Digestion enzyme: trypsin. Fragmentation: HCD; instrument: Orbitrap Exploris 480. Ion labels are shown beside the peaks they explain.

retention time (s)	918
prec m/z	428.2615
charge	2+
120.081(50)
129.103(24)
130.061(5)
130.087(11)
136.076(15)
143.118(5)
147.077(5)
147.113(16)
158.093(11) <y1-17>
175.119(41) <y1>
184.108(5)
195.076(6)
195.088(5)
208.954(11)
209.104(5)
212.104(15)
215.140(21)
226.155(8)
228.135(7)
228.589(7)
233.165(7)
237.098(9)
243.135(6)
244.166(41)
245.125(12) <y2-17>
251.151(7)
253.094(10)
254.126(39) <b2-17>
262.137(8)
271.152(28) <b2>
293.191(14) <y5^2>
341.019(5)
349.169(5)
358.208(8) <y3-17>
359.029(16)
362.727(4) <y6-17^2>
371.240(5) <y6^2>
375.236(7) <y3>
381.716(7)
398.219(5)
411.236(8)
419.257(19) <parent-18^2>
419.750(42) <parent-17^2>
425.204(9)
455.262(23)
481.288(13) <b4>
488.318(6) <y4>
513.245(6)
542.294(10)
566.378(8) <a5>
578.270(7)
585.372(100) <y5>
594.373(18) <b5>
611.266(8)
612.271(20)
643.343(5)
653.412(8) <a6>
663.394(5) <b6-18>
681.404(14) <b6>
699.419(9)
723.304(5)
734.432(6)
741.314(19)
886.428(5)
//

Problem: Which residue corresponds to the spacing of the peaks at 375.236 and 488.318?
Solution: The two peaks differ by 113.082; this matches leucine or isoleucine (L/I), residue mass 113.084.

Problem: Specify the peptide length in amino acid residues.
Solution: 7 amino acid residues.

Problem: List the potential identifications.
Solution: NRPILSR
Conf.: 99%
Runners-up: none in contention